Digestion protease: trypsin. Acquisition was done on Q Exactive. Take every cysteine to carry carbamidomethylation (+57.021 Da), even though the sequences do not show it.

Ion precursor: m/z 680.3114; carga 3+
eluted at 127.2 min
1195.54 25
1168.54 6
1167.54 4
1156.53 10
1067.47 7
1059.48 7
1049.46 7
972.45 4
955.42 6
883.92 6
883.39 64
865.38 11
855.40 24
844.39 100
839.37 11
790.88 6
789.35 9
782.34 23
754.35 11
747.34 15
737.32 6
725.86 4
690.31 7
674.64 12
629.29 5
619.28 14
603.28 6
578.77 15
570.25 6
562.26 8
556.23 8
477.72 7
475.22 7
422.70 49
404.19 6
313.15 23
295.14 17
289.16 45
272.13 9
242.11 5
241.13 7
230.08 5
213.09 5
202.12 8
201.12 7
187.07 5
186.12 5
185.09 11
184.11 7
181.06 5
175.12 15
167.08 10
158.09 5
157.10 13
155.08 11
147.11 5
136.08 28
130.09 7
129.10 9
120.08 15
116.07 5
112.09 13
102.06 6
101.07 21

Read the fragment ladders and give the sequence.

A neutral mass of 2037.912 Da follows from the precursor at m/z 680.3114 with charge 3+.

y ladder as read from the C-terminus, with water plus a proton (19.018) as the base:
y1 175.12: +156.10 = R
y2 289.16: +114.04 = N
y3 404.19: +115.03 = D
y4 475.22: +71.03 = A
y5 603.28: +128.06 = Q
y6 690.31: +87.03 = S
y7 747.34: +57.03 = G
y8 844.39: +97.05 = P
y9 972.45: +128.06 = Q
y10 1059.48: +87.03 = S
y11 1156.53: +97.05 = P
Step from the final y ion to the whole peptide (MH+): 882.39 = residues left unassigned

b series, N-terminal residue first, counted from a proton (1.007):
b(n) 562.26: +561.25 = residues left unassigned
b(n) 619.28: +57.02 = G
b(n) 782.34: +163.06 = Y
b(n) 883.39: +101.05 = T
b(n) 1067.47: +184.08 = a gap consistent with P + S
b(n) 1195.54: +128.07 = Q

Result: (561.25 Da)GYTPSQPGSQADNR, incomplete where a mass is shown.

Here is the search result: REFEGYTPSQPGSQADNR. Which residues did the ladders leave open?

REFE accounts for the 561.25 gap (calc. 561.255).
Peptide mass: 2037.914 Da (calculated).

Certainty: confident
Fragment annotation:
y8 844.39
b7 883.39
y8^2+ 422.70
y2 289.16
imm(Y) 136.08
b10 1195.54
a7 855.40
PSQ internal 313.15
b6 782.34
imm(Q) 101.07
PSQ-H2O internal 295.14
y11^2+ 578.77
y7 747.34
y1 175.12
imm(F) 120.08
b5 619.28
imm(R-NH3) 112.09
PS-CO internal 157.10
prec-NH3^3+ 674.64
PG internal 155.08
a6 754.35
PS internal 185.09
b7-H2O 865.38
PS-H2O internal 167.08
y11 1156.53
y2-NH3 272.13
b4 562.26
PGSQAD internal 556.23
b9-H2O 1049.46
b9 1067.47
y10 1059.48
y6 690.31
y4 475.22
y9-H2O^2+ 477.72
a10 isotope 1168.54
y3 404.19
imm(E) 102.06
y9-NH3 955.42
y11-NH3^2+ 570.25
y5 603.28
PGS internal 242.11
y1-NH3 158.09
y12^2+ 629.29
EG internal 187.07
DN internal 230.08
y9 972.45
a10 1167.54